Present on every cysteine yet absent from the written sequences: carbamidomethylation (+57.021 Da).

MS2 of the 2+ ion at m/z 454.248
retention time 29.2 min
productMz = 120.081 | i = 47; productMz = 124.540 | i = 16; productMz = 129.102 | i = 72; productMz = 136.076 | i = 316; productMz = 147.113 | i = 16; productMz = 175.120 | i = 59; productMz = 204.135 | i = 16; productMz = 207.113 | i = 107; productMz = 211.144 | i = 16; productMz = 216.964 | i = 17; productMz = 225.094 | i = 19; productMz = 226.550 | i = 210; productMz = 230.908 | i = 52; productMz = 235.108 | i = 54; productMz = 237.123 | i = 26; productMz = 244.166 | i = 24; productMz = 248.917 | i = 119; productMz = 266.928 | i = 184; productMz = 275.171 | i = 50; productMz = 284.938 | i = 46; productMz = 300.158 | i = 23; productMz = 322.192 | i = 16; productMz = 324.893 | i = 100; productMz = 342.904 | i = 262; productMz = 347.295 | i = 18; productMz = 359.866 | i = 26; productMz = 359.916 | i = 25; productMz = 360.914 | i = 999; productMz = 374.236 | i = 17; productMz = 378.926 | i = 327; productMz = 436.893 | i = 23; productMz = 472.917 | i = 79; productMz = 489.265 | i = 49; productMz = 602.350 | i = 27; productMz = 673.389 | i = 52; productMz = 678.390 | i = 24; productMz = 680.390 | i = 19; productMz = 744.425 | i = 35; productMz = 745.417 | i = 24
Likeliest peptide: YAAIDVAGK, near certain, 99%
PTMs: none
Theoretical neutral mass: 906.4811 Da
Backbone bonds with an ion: 8 of 8
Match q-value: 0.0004
Observed mass: 906.481 Da
Order not shown by the fragments: none
Peak annotations:
productMz = 120.081 | i = 47 | ann = ?; productMz = 124.540 | i = 16 | ann = ?; productMz = 129.102 | i = 72 | ann = y1-H2O; productMz = 136.076 | i = 316 | ann = imm. Y; productMz = 147.113 | i = 16 | ann = y1; productMz = 175.120 | i = 59 | ann = ?; productMz = 204.135 | i = 16 | ann = y2; productMz = 207.113 | i = 107 | ann = a2; productMz = 211.144 | i = 16 | ann = ?; productMz = 216.964 | i = 17 | ann = ?; productMz = 225.094 | i = 19 | ann = ?; productMz = 226.550 | i = 210 | ann = ?; productMz = 230.908 | i = 52 | ann = ?; productMz = 235.108 | i = 54 | ann = b2; productMz = 237.123 | i = 26 | ann = ?; productMz = 244.166 | i = 24 | ann = ?; productMz = 248.917 | i = 119 | ann = ?; productMz = 266.928 | i = 184 | ann = ?; productMz = 275.171 | i = 50 | ann = y3; productMz = 284.938 | i = 46 | ann = ?; productMz = 300.158 | i = 23 | ann = int(AID); productMz = 322.192 | i = 16 | ann = ?; productMz = 324.893 | i = 100 | ann = ?; productMz = 342.904 | i = 262 | ann = ?; productMz = 347.295 | i = 18 | ann = ?; productMz = 359.866 | i = 26 | ann = ?; productMz = 359.916 | i = 25 | ann = ?; productMz = 360.914 | i = 999 | ann = ?; productMz = 374.236 | i = 17 | ann = y4; productMz = 378.926 | i = 327 | ann = ?; productMz = 436.893 | i = 23 | ann = ?; productMz = 472.917 | i = 79 | ann = ?; productMz = 489.265 | i = 49 | ann = y5; productMz = 602.350 | i = 27 | ann = y6; productMz = 673.389 | i = 52 | ann = y7; productMz = 678.390 | i = 24 | ann = ?; productMz = 680.390 | i = 19 | ann = ?; productMz = 744.425 | i = 35 | ann = y8; productMz = 745.417 | i = 24 | ann = ?

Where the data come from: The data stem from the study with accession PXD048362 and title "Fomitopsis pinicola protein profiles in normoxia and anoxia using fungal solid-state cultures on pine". This sample is of Fomitopsis pinicola origin. The proteins had been digested by trypsin. The instrument was Orbitrap Exploris 480.